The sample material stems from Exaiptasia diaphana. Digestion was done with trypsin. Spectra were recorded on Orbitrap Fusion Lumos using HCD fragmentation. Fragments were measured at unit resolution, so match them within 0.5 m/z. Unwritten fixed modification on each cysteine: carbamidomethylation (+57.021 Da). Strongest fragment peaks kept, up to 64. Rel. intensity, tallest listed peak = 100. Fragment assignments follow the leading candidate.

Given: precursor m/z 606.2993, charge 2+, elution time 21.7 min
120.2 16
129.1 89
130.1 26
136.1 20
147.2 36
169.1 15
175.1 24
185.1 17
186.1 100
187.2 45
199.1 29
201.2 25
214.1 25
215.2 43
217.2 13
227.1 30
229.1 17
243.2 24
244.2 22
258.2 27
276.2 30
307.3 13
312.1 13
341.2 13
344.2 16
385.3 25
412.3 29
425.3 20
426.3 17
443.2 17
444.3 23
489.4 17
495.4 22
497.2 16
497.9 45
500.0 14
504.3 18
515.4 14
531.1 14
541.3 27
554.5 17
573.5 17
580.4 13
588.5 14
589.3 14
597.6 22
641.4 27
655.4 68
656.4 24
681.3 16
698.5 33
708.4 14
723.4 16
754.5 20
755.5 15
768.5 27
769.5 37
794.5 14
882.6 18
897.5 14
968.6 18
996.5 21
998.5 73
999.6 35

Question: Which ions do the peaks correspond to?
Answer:
- 129.1: y_1-H2O
- 147.2: y_1
- 186.1: a_2
- 214.1: b_2
- 258.2: y_2-H2O
- 276.2: y_2
- 312.1: b_3-NH3
- 500.0: y_8²⁺
- 504.3: y_4
- 597.6: precursor-H2O²⁺
- 641.4: y_5
- 708.4: b_6
- 754.5: y_6
- 998.5: y_8
- 999.6: y_8+i

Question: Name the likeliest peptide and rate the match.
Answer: {"NVDEIHIDEK": 0.99}

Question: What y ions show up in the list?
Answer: y1, y2, y4, y5, y6 and y8.